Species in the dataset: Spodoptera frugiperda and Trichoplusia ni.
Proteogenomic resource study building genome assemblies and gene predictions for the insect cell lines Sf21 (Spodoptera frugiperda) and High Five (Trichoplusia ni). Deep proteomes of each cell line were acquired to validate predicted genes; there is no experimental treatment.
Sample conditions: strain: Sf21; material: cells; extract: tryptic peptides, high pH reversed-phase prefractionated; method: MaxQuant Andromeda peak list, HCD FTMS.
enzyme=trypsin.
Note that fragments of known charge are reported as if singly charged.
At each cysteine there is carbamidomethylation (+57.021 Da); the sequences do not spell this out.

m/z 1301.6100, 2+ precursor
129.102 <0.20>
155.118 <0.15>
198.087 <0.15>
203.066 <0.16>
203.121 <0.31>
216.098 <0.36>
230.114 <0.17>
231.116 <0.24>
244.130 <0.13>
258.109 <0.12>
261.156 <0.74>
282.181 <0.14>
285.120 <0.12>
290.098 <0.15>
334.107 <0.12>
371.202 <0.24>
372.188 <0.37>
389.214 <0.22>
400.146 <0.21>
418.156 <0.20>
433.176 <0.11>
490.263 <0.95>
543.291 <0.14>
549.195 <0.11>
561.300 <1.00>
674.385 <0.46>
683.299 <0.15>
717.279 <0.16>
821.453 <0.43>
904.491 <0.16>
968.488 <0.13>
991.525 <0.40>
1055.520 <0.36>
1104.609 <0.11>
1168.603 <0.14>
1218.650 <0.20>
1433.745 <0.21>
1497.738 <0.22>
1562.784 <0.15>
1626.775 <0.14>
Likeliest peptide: VMSDSQSLQESQNLSM[Oxidation]FLATQNK [99%]
Modifications: oxidation on M16
Formula: C107H176N30O41S2
Calculated monoisotopic mass: 2601.2051 Da
Precursor mass error: +0.1 ppm
Share of listed intensity explained: 90%
Backbone bonds with an ion: 13 of 22
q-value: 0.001
Order not fixed by the main ion series: V1-M2, S3-D4, S5-Q9, S11-N13, N22-K23
What each peak is:
129.102 → y1-H2O
198.087 → int(SQ-H2O)
203.066 → int(SD)
203.121 → a2
216.098 → int(SQ)
230.114 → int(TQ)
231.116 → b2
244.130 → y2-NH3
258.109 → int(QE)
261.156 → y2
290.098 → int(SDS)
334.107 → int(MSD)
371.202 → y3-H2O
372.188 → y3-NH3
389.214 → y3
418.156 → int(SDSQ)
433.176 → b4
490.263 → y4
543.291 → y5-H2O
561.300 → y5
674.385 → y6
821.453 → y7
904.491 → y8-CH4SO
968.488 → y8
991.525 → y9-CH4SO
1055.520 → y9
1104.609 → y10-CH4SO
1168.603 → y10
1218.650 → y11-CH4SO
1433.745 → y13-CH4SO
1497.738 → y13
1562.784 → y14-CH4SO
1626.775 → y14